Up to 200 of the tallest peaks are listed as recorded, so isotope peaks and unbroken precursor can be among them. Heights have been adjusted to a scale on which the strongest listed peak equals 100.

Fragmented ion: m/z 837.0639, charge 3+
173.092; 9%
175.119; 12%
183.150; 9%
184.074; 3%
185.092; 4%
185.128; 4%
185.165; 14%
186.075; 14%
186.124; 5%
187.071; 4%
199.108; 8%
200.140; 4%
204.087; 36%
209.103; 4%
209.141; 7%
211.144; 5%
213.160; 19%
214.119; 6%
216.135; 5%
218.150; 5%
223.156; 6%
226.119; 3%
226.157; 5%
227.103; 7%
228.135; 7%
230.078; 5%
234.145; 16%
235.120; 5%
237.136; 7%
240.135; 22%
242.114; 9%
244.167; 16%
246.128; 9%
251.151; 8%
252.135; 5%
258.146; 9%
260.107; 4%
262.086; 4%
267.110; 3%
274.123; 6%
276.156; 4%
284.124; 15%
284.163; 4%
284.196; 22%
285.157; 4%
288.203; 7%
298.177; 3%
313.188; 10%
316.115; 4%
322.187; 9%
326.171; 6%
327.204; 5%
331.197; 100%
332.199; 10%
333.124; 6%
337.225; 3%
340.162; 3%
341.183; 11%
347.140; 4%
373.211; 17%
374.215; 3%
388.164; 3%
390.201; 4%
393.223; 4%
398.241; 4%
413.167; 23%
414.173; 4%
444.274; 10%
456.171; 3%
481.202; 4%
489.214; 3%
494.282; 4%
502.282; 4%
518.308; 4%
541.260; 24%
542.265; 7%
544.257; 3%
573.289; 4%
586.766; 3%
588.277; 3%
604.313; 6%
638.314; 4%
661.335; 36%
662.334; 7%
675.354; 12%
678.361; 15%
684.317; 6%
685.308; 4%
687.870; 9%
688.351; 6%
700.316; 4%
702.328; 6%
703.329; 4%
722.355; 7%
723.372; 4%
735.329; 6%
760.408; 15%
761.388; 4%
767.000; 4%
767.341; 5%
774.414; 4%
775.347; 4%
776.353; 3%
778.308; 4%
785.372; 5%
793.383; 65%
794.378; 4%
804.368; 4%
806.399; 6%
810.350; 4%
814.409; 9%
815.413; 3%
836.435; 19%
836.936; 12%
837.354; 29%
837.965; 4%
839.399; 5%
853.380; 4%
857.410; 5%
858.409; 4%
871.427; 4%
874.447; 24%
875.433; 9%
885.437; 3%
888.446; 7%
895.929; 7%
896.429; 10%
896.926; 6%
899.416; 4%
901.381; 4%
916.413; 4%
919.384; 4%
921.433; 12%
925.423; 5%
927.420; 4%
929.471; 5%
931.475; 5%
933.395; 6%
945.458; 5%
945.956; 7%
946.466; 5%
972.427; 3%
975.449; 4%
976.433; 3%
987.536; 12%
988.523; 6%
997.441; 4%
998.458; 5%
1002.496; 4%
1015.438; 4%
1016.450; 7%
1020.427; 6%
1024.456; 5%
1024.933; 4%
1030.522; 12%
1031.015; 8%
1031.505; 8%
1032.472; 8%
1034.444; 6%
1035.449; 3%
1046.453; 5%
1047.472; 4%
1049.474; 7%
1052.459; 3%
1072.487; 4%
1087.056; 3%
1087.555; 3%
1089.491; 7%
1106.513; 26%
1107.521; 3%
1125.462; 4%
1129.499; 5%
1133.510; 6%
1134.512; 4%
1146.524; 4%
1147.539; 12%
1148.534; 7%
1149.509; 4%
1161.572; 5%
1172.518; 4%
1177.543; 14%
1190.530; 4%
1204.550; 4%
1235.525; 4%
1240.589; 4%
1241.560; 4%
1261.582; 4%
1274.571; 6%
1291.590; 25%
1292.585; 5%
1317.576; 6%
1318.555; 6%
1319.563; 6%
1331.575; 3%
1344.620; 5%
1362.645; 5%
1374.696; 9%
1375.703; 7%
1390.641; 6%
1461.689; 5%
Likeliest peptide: TAC[+71.0371]VEKDDTLGGTC[+57.0215]LNVGC[+57.0215]IPSK
Probability correct: 65%
Not ruled out: none found
Neutral mass: 2508.170 Da
Peak assignments: 331.197 (y3), 661.335 (y6), 874.447 (y8), 234.145 (y2), 760.408 (y7), 987.536 (y9), 1147.539 (b10), 444.274 (y4), 332.199 (y3 iso1), 313.188 (y3-H2O), 173.092 (b2), 1032.472 (y19++), 1016.450 (b9-H2O), 228.135 (internal-LGG), 662.334 (y6 iso1), 1148.534 (b10 iso1), 1034.444 (b9), 933.395 (b8), 604.313 (y5), 1024.456 (b19-H2O++), 216.135 (y2-H2O), 1362.645 (b13), 857.410 (y8-NH3), 1129.499 (b10-H2O), 1344.620 (b13-H2O), 327.204 (internal-LNV), 1204.550 (b11), 1261.582 (b12), 1024.933 (b19-NH3++), 858.409 (y8-NH3 iso1), 347.140 (b3), 916.413 (b17-NH3++), 298.177 (internal-IPS), 388.164 (internal-C[+57.0215]LN), 489.214 (internal-TC[+57.0215]LN), 1035.449 (b9 iso1)

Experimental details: Sampled organism(s): Trichuris suis. Proteins were digested with trypsin. Spectra were acquired on Q Exactive.